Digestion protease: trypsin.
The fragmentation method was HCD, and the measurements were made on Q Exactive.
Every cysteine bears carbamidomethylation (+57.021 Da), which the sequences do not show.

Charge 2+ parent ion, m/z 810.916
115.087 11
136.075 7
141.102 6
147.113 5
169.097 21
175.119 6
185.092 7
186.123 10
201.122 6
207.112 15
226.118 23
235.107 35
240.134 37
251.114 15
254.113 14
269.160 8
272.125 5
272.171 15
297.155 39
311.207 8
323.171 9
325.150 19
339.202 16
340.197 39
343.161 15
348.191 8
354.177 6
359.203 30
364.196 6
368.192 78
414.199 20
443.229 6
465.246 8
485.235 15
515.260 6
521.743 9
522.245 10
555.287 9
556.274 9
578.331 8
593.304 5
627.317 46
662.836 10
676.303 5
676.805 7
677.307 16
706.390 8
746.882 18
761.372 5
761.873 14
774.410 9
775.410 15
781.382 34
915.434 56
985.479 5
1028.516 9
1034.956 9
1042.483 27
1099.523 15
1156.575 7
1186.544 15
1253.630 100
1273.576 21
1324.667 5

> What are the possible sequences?
GAPAAPGALPALCDPSR
Conf.: 0.90

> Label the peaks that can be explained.
y1 175.12
y3 359.20
y8 915.43
y9 1028.52
y11 1156.58
y12 1253.63
y12++ 627.32
y13 1324.67
y13++ 662.84
y15++ 746.88
b3 226.12
b4 297.16
b5 368.19
b6 465.25
b8 593.30
b9 706.39
a4 269.16
a5 340.20
internal AP-CO 141.10
internal AP 169.10
internal PS 185.09
internal APA 240.13
internal PGAL 339.20

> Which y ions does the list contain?
y1, y3, y8, y9, y11, y12, y13 and y15.

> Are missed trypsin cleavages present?
Count: 0.

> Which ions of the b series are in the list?
b3, b4, b5, b6, b8 and b9.